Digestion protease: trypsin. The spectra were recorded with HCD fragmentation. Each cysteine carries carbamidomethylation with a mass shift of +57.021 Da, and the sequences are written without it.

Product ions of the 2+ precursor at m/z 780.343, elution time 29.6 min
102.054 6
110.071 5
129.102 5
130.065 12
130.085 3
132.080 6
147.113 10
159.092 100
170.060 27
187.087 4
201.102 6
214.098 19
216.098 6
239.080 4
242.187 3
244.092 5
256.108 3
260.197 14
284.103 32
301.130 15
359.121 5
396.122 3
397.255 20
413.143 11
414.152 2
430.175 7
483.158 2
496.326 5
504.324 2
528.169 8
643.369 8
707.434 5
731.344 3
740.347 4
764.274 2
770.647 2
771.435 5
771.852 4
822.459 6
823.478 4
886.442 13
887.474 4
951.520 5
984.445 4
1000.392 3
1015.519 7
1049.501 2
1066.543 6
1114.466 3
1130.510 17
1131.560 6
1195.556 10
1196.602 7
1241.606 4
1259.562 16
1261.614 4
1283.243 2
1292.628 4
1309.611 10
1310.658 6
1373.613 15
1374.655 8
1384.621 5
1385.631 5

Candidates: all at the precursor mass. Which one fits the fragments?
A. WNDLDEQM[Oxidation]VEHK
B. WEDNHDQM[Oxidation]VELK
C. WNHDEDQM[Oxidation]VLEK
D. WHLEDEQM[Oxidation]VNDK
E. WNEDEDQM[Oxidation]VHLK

Which one? E, WNEDEDQM[Oxidation]VHLK.

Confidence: high
Annotation: 102.054 (immonium E), 110.071 (immonium H), 129.102 (y1-H2O), 130.085 (y1-NH3), 147.113 (y1), 159.092 (immonium W), 216.098 (internal-NE-CO), 242.187 (y2-H2O), 244.092 (internal-NE), 260.197 (y2), 284.103 (b2-NH3), 301.130 (b2), 359.121 (internal-NED), 397.255 (y3), 413.143 (b3-NH3), 430.175 (b3), 496.326 (y4), 528.169 (b4-NH3), 643.369 (y5), 886.442 (y7), 1130.510 (y9), 1195.556 (y10-CH4SO), 1259.562 (y10), 1309.611 (y11-CH4SO), 1373.613 (y11)